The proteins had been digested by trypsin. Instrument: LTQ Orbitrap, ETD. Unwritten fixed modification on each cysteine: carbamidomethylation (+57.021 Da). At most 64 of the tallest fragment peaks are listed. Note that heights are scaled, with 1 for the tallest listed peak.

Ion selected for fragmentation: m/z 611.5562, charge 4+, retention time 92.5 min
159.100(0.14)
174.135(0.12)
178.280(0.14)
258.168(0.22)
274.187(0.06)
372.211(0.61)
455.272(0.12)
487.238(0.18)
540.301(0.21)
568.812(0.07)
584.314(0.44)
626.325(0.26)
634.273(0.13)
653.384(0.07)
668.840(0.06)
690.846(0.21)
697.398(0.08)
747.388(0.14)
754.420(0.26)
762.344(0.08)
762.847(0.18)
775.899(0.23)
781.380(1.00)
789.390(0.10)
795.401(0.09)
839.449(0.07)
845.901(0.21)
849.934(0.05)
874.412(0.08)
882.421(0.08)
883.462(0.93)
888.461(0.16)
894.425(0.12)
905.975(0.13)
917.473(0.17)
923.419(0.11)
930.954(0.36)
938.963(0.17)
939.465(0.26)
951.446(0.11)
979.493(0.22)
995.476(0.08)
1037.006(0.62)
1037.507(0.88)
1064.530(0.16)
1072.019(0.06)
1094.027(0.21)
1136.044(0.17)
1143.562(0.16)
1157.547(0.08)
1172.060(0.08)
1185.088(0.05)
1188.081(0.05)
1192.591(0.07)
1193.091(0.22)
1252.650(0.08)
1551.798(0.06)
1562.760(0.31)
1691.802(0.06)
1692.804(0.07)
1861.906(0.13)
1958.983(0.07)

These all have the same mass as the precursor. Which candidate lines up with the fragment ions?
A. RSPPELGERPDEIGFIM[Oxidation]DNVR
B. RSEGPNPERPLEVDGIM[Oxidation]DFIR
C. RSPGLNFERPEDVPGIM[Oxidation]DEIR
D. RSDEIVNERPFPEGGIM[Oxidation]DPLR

Answer: A
Match counts for c and z ions: 30 for A, 4 for B, 4 for C and 4 for D.

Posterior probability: 99%
Marked peaks:
- z13++, 781.38
- c8, 883.46
- c18++ isotope, 1037.51
- c18++, 1037.01
- z3, 372.21
- c5, 584.31
- z16++, 930.95
- z13+H, 1562.76
- c7, 754.42
- c11++, 626.33
- c14++, 775.90
- z2, 258.17
- c17++, 979.49
- z14++, 845.90
- c12++, 690.85
- c19++, 1094.03
- z4, 487.24
- z20++, 1136.04
- c20++, 1143.56
- z9, 1064.53
- c13++, 747.39
- z1, 159.10
- z5, 634.27
- z16+H, 1861.91
- c16++, 905.98
- c1, 174.14
- c4, 455.27
- z7, 894.43
- z8, 951.45
- z17++, 995.48
- z15++, 874.41
- c6, 697.40
- z14+H isotope, 1692.80
- c10++, 568.81
- y2, 274.19
- z14+H, 1691.80